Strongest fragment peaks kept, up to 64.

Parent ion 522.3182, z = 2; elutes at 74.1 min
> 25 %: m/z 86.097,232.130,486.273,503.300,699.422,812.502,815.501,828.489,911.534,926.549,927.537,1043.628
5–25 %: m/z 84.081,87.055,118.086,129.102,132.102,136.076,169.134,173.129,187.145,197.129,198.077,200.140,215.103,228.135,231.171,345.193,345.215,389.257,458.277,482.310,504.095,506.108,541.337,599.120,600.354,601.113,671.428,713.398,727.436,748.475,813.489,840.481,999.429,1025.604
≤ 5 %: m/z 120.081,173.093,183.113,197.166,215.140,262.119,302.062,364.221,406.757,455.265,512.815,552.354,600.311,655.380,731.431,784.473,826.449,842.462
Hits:
#1 KIFNPVLNV, very strong
Theoretical neutral mass: 1042.6175 Da | Error: +4.1 ppm | Backbone bonds with an ion: 6 of 8 | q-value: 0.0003 | Residues the ladder does not order: K1-F3
Interpreted peaks:
84.081 → Imm-K-NH3
86.097 → Imm-L/I
87.055 → Imm-N
118.086 → y1
120.081 → Imm-F
169.134 → internal PV-CO
197.129 → internal PV
200.140 → internal LN-CO
215.103 → y2-NH3
228.135 → internal LN
232.130 → y2
262.119 → internal FN
345.215 → y3
389.257 → b3
406.757 → b7(2+)
455.265 → b8-NH3(2+)
486.273 → b4-NH3
503.300 → b4
541.337 → y5
600.354 → b5
655.380 → y6
671.428 → a6
699.422 → b6
812.502 → b7
926.549 → b8
1043.628 → prec

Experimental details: Origin (species): Homo sapiens. Sample details: run type: fraction series; strain: SK-N-MC expressing HLA-A*02:01; material: cells; health: Ewing sarcoma; treatment: untreated; extract: HLA class I peptides (bb7.2 immunoprecipitation); fraction: 6. A protease was not used on the sample before the peptides were measured. Spectrometer: Orbitrap Fusion.